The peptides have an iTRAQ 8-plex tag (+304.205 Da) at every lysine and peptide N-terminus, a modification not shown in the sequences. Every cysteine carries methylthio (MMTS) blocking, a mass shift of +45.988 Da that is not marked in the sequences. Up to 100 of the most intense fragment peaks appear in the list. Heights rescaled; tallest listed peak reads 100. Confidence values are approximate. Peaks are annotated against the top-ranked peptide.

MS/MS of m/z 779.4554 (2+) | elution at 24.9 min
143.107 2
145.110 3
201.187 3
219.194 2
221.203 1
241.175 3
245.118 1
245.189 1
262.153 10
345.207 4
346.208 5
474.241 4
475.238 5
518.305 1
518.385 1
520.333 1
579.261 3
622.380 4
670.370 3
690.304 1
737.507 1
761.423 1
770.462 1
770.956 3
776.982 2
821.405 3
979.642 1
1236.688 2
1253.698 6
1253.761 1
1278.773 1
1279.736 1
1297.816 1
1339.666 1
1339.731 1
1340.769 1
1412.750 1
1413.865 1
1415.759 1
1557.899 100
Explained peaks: 262.153 [y2] | 821.405 [y7] | 737.507 [b1] | 979.642 [b3] | 690.304 [y6-H2O] | 1278.773 [b6-H2O] | 1279.736 [b6-NH3] | 770.462 [prec-H2O 2+] | 770.956 [prec-NH3 2+] | 1557.899 [prec]
Rank 1: KLESTESR, 90%
Chemical formula: C52[13C]14H116N18[15N]2O22
Calculated monoisotopic mass: 1556.8983 Da
Explained intensity: 65%
Measured neutral mass: 1556.896 Da

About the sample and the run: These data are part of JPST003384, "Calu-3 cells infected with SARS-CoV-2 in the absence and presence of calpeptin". Sample source (organism): Homo sapiens. The sample: strain: Calu-3; material: cells. Proteins were subjected to digestion with trypsin. Which instrument? TripleTOF 5600.